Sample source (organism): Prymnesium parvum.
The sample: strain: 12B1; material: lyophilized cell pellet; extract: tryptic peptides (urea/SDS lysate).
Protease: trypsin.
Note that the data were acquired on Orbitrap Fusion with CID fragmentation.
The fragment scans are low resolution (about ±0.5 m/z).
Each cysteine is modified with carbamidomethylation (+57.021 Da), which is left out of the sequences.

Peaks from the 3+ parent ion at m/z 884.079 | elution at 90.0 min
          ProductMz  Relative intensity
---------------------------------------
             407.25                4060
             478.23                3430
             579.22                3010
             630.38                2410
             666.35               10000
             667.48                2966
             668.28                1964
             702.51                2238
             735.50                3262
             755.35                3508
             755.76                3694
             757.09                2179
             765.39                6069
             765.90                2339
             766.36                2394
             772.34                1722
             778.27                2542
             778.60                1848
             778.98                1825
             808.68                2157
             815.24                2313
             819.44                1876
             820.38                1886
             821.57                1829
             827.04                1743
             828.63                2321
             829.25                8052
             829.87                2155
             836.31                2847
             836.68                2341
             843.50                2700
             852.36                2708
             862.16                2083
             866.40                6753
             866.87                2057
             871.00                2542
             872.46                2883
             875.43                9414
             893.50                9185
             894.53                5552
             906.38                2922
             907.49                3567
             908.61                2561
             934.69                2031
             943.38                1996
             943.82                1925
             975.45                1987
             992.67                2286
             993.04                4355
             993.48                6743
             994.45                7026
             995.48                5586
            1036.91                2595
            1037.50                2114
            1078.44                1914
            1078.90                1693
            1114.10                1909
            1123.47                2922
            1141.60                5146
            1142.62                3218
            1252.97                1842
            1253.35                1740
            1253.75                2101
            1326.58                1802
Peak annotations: 407.25 y3; 478.23 y4; 579.22 y5; 666.35 y6; 765.39 y7; 836.31 y8; 893.50 y9; 994.45 y10; 1141.60 y11; 1326.58 y14; 755.76 b15^2; 829.25 b16^2; 943.38 b19^2; 993.04 b20^2; 1036.91 b21^2; 819.44 y8-17; 667.48 y6 iso1; 894.53 y9 iso1; 995.48 y10 iso1; 1142.62 y11 iso1
Matches:
1) VALGGQDCHWEAGGAFTGAVSTAM(ox)LK | strong
Molecular formula: C114H176N32O37S2
Calculated monoisotopic mass: 2649.2316 Da
Explained intensity: 44%
Source protein: Triosephosphate isomerase (AB1Y20_005136, A0AB34J5P9)
Species: Prymnesium parvum